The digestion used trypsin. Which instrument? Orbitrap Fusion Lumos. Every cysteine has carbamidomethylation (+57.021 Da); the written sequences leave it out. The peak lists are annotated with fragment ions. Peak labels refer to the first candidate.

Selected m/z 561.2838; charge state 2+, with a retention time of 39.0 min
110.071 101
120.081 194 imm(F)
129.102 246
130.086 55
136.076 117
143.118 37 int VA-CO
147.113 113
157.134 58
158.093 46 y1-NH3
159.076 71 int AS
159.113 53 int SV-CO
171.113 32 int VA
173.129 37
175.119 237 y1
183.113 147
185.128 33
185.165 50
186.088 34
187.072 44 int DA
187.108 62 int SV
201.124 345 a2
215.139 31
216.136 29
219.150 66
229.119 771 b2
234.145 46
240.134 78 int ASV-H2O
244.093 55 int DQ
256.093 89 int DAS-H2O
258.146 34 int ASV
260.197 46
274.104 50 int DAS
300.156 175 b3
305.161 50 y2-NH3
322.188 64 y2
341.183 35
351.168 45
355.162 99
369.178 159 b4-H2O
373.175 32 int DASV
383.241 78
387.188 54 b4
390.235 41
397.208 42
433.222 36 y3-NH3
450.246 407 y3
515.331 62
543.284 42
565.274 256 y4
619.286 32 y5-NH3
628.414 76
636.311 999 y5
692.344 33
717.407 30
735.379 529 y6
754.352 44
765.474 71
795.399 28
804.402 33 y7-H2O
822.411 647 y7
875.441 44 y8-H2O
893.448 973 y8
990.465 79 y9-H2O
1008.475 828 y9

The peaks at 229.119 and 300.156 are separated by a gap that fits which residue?
Gap: 71.037 | Match: alanine (A) | Residue mass: 71.037

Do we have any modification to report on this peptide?
No, there is none to report.

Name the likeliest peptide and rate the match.
IDASVADQFR (0.99)

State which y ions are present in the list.
y1, y2, y3, y4, y5, y6, y7, y8 and y9.

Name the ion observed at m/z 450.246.
The peak at m/z 450.246 is assigned to y3, which represents the last 3 residues (QFR), charge 1+.

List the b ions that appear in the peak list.
b2, b3 and b4.